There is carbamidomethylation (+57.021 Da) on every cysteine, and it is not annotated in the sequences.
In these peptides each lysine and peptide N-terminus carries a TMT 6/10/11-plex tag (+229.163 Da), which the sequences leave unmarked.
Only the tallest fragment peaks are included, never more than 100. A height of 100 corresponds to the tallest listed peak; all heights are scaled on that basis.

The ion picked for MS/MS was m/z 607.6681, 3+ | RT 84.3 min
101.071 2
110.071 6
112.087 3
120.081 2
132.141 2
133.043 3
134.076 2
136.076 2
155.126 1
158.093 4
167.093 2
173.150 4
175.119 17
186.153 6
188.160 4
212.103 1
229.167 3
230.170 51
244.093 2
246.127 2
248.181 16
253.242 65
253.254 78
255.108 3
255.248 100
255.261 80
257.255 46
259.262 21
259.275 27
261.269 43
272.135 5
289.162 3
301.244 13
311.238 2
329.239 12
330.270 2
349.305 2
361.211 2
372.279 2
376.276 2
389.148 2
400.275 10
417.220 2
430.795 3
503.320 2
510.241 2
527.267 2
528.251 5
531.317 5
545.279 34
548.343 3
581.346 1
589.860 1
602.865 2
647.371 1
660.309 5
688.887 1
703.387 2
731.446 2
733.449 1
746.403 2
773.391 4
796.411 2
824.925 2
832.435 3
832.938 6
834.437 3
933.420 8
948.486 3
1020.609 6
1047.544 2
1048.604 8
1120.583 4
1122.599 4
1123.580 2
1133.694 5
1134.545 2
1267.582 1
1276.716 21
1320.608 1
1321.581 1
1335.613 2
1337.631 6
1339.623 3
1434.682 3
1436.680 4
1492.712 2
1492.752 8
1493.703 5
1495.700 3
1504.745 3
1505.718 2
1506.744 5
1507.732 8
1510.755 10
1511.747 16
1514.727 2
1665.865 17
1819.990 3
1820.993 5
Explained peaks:
175.119  y1 +R
289.162  y2 +N
417.220  y3 +Q
545.279  y4 +Q
660.309  y5 +D
773.391  y6 +L
933.420  y7 +C
1492.752  y10 +AMK
329.239  b1 +V
400.275  b2 +A
531.317  b3 +M
1048.604  b5 +KC
581.346  b6^2 +L
1276.716  b7 +D
158.093  y1-NH3
272.135  y2-NH3
527.267  y4-H2O
528.251  y4-NH3
301.244  a1
372.279  a2
503.320  a3
1020.609  a5
1820.993  p
101.071  imm(Q)
112.087  imm(R-NH3)
133.043  imm(C(cam))
230.170  whole tag
Leading candidate: VAMKCLDQQNR
Est. probability: 90%
Modified residues: only the fixed ones | Elemental formula: C70[13C]8H135N21[15N]2O22S2 | Theoretical neutral mass: 1819.9803 Da | Mass error: +1.2 ppm | Share of listed intensity explained: 26% | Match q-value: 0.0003 | From protein: Vitellogenin (MGAL_10B083961, A0A8B6F3S5) | Location: 2501-2511

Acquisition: Sample origin: Mytilus galloprovincialis. Experimental condition: material: oocytes; multiplexed conditions: seawater control, DMSO 1.5 M, ethylene glycol 1.5 M, each cryoprotectant with flash freezing or monitored slow freezing; fraction: 8. Protease used: trypsin. Mass spectrometer used: LTQ Orbitrap Elite.